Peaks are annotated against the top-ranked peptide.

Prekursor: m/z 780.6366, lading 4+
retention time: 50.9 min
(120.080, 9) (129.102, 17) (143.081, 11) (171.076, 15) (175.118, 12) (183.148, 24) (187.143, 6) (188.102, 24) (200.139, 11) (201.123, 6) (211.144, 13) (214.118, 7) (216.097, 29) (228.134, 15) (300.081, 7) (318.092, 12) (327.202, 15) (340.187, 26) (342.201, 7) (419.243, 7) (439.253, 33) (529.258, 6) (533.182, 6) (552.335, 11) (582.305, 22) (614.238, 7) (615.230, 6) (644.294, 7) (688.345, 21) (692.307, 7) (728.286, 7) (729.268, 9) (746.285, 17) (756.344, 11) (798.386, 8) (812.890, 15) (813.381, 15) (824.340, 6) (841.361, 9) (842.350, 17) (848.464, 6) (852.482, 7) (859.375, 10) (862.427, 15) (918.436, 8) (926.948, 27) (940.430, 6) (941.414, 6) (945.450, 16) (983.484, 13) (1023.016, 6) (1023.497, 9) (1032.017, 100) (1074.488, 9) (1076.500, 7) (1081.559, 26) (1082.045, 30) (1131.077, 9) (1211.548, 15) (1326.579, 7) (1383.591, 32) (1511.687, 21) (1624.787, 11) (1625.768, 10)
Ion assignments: 175.118 [y1] | 419.243 [y3] | 582.305 [y4] | 798.386 [y6] | 945.450 [y7] | 1074.488 [y8] | 1211.548 [y9] | 1326.579 [y10] | 1383.591 [y11] | 692.307 [y11++] | 1511.687 [y12] | 756.344 [y12++] | 1624.787 [y13] | 812.890 [y13++] | 862.427 [y14++] | 926.948 [y15++] | 983.484 [y16++] | 1032.017 [y17++] | 688.345 [y17+++] | 1081.559 [y18++] | 1131.077 [y19++] | 216.097 [b2] | 533.182 [b5] | 746.285 [b7] | 859.375 [b8] | 918.436 [y15-NH3++] | 1023.016 [y17-H2O++] | 1023.497 [y17-NH3++] | 614.238 [b6-H2O] | 615.230 [b6-NH3] | 728.286 [b7-H2O] | 729.268 [b7-NH3] | 841.361 [b8-H2O] | 842.350 [b8-NH3] | 940.430 [b9-H2O] | 941.414 [b9-NH3] | 188.102 [a2] | 183.148 [internal PL-CO] | 200.139 [internal NL-CO] | 211.144 [internal PL] | 214.118 [internal VN] | 228.134 [internal NL] | 300.081 [internal DSD-H2O] | 318.092 [internal DSD] | 327.202 [internal VNL] | 340.187 [internal PLE] | 342.201 [internal LEV] | 439.253 [internal VPLE] | 552.335 [internal PLEVI] | 120.080 [imm(F)]
Plausible peptides: {"NTDSDVNLVVPLEVIKGDHEFTDYMIR": "99%"}
PTMs: none
Chemical formula: C137H215N35O46S
Monoisotopic mass: 3118.5281 Da
Precursor error: -3.5 ppm
Intensity explained: 84%
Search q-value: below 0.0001
Order not shown by the fragments: N1-T2, D3-D5, V6-N7, T22-D23, M25-I26

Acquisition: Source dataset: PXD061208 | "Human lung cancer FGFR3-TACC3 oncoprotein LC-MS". Origin (species): Homo sapiens. Sample details: strain: A549; material: cell lysate immunoprecipitate; genotype: FGFR3 overexpression; extract: anti-FLAG immunoprecipitation. Digest: trypsin. MS instrument: Orbitrap Exploris 480 | fragmentation: HCD.